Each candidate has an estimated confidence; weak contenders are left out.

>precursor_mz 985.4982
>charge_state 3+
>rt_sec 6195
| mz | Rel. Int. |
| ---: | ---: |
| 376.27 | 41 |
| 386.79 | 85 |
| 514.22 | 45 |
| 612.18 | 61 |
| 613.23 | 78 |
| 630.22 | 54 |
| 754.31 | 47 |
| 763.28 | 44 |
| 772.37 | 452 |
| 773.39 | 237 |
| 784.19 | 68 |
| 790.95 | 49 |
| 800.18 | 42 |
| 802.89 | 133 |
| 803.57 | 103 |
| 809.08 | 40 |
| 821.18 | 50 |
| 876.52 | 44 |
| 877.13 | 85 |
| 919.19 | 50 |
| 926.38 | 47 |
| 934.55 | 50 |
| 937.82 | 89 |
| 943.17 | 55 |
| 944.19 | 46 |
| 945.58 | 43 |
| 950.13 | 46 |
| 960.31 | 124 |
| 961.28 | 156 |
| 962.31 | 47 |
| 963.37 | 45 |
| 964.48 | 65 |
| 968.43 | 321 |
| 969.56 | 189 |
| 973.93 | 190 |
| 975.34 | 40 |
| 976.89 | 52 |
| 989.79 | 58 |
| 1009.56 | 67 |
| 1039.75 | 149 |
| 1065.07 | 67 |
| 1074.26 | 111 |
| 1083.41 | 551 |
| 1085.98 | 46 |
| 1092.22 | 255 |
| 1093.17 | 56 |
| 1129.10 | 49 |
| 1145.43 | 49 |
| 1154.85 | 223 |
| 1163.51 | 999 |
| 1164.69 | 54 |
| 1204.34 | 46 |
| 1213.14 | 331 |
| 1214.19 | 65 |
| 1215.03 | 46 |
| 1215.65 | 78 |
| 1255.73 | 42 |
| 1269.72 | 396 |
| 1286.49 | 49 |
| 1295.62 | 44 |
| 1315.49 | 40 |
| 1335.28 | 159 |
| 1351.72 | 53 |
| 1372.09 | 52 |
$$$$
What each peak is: 376.27 = y1 +K[+229.1629], 772.37 = y5, 386.79 = y5^2, 968.43 = y7 +PV, 1083.41 = y8 +D, 802.89 = y13^2, 876.52 = y14^2 +F, 1039.75 = y17^2 +TPQ, 1163.51 = y19^2 +C[+57.0215]S, 630.22 = b6, 877.13 = b8 +C[+57.0215]S, 821.18 = b15^2, 1092.22 = b20^2, 1295.62 = y10-H2O, 612.18 = b6-H2O, 613.23 = b6-NH3, 960.31 = b9-H2O, 961.28 = b9-NH3, 1074.26 = y18-H2O^2 or y18-NH3^2, 773.39 = y5 isotope, 962.31 = b9-NH3 isotope, 969.56 = y7 isotope
Possible peptides:
* NTAMLVC[+57.0215]STPQFPHGVMDPVPEVAK[+229.1629], 0.90
Formula: C127[13C]4H209N32[15N]O38S3
Calculated monoisotopic mass: 2953.4703 Da
Bond coverage: 9 of 24
Source protein: Sphingosine-1-phosphate lyase 1 (Sgpl1, Q8R0X7)
Observed mass: 2953.473 Da

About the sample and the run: Organism: Mus musculus. Recorded for this sample: material: liver; strain: Collaborative Cross inbred strains (mixed); mixed: 10 Collaborative Cross mice of both sexes plus pooled reference channel. enzyme=trypsin. The peptide ions were fragmented by CID; the mass spectrometer was Orbitrap Fusion Lumos. Fragment tolerance: 0.5 m/z.